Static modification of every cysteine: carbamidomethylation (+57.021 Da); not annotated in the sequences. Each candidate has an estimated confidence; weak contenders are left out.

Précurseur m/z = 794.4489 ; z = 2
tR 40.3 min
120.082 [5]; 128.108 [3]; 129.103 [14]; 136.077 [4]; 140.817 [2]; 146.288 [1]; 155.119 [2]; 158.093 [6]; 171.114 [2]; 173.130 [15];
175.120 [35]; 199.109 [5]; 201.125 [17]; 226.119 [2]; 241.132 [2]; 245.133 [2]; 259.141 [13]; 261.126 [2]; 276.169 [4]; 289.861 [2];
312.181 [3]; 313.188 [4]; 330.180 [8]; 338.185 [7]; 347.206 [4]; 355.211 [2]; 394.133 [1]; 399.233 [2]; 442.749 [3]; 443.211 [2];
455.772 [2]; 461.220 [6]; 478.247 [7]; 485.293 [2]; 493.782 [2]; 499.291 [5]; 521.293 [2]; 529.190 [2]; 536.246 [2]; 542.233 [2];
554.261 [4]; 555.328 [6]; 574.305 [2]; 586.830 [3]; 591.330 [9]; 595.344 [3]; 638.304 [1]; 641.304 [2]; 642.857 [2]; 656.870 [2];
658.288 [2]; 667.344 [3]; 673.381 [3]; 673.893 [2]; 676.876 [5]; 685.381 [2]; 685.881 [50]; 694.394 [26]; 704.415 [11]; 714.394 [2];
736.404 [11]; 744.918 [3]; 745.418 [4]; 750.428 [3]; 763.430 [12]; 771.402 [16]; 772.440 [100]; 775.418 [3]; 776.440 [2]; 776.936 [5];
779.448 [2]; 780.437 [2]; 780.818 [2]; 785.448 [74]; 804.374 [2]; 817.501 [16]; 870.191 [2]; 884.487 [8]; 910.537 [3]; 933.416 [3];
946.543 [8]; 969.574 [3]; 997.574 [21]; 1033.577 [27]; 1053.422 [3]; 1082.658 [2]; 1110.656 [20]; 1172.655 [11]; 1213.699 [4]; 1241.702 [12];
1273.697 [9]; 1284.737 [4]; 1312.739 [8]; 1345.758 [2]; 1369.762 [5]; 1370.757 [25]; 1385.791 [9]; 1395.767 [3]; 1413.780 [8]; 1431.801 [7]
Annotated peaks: y(1) +R (175.120), y(2) +T (276.169), y(3) +A (347.206), y(4) +M (478.247), y(5) +I (591.330), y(6) +I (704.415), y(7) +I (817.501), y(8) +E (946.543), y(9) +S (1033.577), y(10) 2+ +R (595.344), y(12) 2+ +PT (694.394), y(13) 2+ +T (744.918), b(2) +VT (201.125), b(5) +PTR (555.328), b(7) +SE (771.402), b(8) +I (884.487), b(8) 2+ (442.749), b(9) +I (997.574), b(9) 2+ (499.291), b(10) +I (1110.656), b(11) +M (1241.702), b(12) +A (1312.739), b(12) 2+ (656.870), b(13) +T (1413.780), y(1)-NH3 (158.093), y(2)-NH3 (259.141), y(3)-NH3 (330.180), y(4)-NH3 (461.220), y(5)-NH3 (574.305), y(10)-NH3 (1172.655), y(10)-NH3 2+ (586.830), y(11)-NH3 (1273.697), y(12)-H2O (1369.762), y(12)-NH3 (1370.757), y(12)-NH3 2+ (685.881), y(13)-NH3 2+ (736.404), b(13)-H2O (1395.767), a(2) (173.130), a(9) (969.574), a(10) (1082.658), a(11) (1213.699), a(12) (1284.737), a(13) (1385.791), p-H2O 2+ (785.448), TP-CO internal (171.114), TP internal (199.109), IM internal (245.133), PTR internal (355.211), y(13) 2+ iso1 (745.418)
Putative peptide: VTPTRSEIIIMATR
Est. probability: 99%
Mods: none; Formula: C68H122N20O21S; Monoisotopic mass: 1586.8814 Da; Matched intensity: 69%; Bond coverage: 12 of 13; Measured neutral mass: 1586.883 Da; Order not fixed by the main ion series: P3-T4

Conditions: The specimen is from Trichoplusia ni. Recorded for this sample: strain: High Five cells; material: purified recombinant human UBR4/KCMF1/CALM1 complex with copurified insect proteins; extract: HisTrap affinity and size-exclusion purification. The proteins underwent trypsin digestion. The instrument in this experiment was Orbitrap Exploris 480; ions were fragmented by HCD.